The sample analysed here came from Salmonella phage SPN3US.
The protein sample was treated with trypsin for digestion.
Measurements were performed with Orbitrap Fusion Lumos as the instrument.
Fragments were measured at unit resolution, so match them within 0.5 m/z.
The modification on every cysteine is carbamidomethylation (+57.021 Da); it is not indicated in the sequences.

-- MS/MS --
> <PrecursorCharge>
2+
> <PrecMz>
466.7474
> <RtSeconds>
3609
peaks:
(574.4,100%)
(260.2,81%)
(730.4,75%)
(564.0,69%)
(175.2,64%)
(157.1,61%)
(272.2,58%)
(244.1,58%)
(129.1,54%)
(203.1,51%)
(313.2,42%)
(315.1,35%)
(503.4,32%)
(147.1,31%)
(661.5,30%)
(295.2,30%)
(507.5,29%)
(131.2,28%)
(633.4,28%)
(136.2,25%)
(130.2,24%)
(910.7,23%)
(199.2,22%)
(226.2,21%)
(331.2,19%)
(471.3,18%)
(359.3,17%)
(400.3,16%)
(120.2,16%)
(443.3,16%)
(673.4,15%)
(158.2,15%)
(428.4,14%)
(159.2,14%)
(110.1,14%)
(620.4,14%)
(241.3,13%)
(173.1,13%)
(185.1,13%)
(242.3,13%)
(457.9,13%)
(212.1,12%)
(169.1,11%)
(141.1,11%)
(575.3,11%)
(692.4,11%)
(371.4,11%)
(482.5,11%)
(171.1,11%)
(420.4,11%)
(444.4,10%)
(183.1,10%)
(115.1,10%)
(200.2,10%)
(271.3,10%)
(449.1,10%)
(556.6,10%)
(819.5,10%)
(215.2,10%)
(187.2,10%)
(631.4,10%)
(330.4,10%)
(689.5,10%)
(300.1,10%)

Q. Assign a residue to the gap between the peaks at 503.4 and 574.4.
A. Subtraction gives 71.0, which matches the residue mass of alanine (A) (71.0).

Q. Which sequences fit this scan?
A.
* SDGVAGWIK	0.99

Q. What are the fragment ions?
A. y5+ at 574.4, y2+ at 260.2, y7+ at 730.4, a2+ at 175.2, y1-H2O+ at 129.1, b2+ at 203.1, y4+ at 503.4, y1+ at 147.1, b4+ at 359.3, y6+ at 673.4, immonium W at 159.2, b2-H2O+ at 185.1, precursor-H2O++ at 457.9, y5+ isotope at 575.3

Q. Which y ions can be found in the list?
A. y1, y2, y4, y5, y6 and y7.

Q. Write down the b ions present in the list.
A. b2 and b4.